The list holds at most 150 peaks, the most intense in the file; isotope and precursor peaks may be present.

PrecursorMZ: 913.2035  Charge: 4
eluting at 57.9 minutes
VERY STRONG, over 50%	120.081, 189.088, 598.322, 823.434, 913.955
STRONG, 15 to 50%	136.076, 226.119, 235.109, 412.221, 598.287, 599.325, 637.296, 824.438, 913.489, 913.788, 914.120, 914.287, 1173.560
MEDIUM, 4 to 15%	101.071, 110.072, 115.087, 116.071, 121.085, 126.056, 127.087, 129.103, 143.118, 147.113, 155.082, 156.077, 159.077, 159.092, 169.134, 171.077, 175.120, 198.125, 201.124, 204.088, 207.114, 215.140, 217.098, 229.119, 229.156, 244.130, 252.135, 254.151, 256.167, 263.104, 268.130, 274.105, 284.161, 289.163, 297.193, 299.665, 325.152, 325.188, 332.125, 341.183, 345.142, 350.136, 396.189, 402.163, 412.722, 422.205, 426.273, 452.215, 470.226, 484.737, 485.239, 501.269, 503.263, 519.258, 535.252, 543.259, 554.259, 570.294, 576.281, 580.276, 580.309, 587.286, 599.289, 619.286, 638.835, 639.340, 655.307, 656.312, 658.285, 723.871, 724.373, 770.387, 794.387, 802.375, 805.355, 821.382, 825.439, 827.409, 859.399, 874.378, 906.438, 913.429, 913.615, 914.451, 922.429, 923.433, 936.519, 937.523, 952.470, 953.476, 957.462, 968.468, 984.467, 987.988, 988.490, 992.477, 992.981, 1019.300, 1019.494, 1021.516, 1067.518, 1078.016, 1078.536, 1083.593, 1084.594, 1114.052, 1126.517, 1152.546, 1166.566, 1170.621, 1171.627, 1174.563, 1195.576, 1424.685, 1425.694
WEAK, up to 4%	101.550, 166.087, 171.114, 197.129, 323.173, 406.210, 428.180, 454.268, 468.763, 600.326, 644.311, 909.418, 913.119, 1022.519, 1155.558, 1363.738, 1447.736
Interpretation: TGDAGPVGPP[Oxidation]GPPGPPGPPGPPSGGFDFSFLPQPPQEK (0.30); TGDAGPVGPPGPP[Oxidation]GPPGPPGPPSGGFDFSFLPQPPQEK (0.05); something unlisted (0.65)
Too few site-determining ions to place the modification firmly.
Fragment ions (best match): 598.322 [y5] | 120.081 [imm. F] | 823.434 [y7] | 226.119 [internal PQ] | 824.438 [y7 isotope] | 599.325 [y5 isotope] | 598.287 [b7] | 412.221 [y7++] | 235.109 [internal FS] | 637.296 [b8-H2O] | 1173.560 [b14] | 1170.621 [y10] | 171.077 [internal P[Oxidation]G] | 936.519 [y8] | 922.429 [b11] | 155.082 [internal GP] | 1174.563 [b14 isotope] | 129.103 [y1-H2O] | 655.307 [b8] | 580.276 [b7-H2O] | 127.087 [internal GP-CO] | 252.135 [internal GPP] | 1171.627 [y10 isotope] | 169.134 [internal PV-CO] | 1425.694 [b17 isotope] | 519.258 [internal PP[Oxidation]GPPG] | 268.130 [internal GPP[Oxidation]] | 121.085 [imm. F isotope] | 501.269 [y4] | 1424.685 [b17] | 988.490 [y18++ isotope] | 412.722 [y7++ isotope] | 402.163 [b5] | 1083.593 [y9] | 332.125 [internal DFS-H2O] | 937.523 [y8 isotope] | 325.188 [internal AGPV] | 825.439 [y7 2nd isotope] | 580.309 [y5-H2O] | 198.125 [internal PQ-CO] | 923.433 [b11 isotope] | 599.289 [b7 isotope] | 503.263 [internal PPGPPG] | 325.152 [internal GPP[Oxidation]G] | 254.151 [internal GPV] | 147.113 [y1] | 263.104 [internal FD] | 987.988 [y18++] | 1084.594 [y9 isotope] | 452.215 [internal PPQE] | 207.114 [internal FS-CO] | 656.312 [b8 isotope] | 422.205 [internal P[Oxidation]GPPG] | 101.071 [imm. Q] | 159.077 [b2] | 299.665 [y5++] | 396.189 [internal PPSGG] | 543.259 [internal PPSGGF] | 345.142 [b4] | 274.105 [b3] | 350.136 [internal DFS] | 570.294 [a7] | 217.098 [internal FS-H2O] | 468.763 [y8++] | 406.210 [internal PGPPG] | 1155.558 [b14-H2O] | 323.173 [internal PQP] | 600.326 [y5 2nd isotope] | 197.129 [internal PV]

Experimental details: The sample: organism: Panthera tigris; material: bone; setting: modern museum specimen; extract: ammonium bicarbonate extraction, trypsin digestion. Proteins were digested with trypsin. Instrument used: Orbitrap Exploris 480. Fragmentation used: HCD.